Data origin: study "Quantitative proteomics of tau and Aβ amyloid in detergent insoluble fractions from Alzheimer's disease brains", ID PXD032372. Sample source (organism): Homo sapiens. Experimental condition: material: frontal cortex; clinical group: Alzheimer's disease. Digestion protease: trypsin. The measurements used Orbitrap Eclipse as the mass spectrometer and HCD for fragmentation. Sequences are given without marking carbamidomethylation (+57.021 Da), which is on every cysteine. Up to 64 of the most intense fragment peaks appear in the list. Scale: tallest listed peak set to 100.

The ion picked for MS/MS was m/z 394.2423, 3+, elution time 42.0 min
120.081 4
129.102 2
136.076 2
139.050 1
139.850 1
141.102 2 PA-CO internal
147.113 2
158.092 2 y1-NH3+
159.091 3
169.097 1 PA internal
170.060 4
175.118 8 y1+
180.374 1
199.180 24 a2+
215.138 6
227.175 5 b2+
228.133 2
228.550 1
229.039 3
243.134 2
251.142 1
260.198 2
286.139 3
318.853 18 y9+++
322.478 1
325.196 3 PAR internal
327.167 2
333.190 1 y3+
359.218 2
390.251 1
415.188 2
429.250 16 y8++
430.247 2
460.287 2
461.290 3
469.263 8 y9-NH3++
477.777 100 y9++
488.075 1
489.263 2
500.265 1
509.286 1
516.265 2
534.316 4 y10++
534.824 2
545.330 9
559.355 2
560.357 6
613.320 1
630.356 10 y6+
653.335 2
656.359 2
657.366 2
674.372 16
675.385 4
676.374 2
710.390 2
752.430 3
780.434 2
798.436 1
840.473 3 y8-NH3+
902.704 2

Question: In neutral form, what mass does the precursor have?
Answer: 1179.705 Da, calculated as (m/z − 1.00728) × 3.

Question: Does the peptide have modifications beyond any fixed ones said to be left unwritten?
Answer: No.

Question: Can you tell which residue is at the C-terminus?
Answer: Arginine [R].

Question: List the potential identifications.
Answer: LLPARPSLSAR (prob. 98%)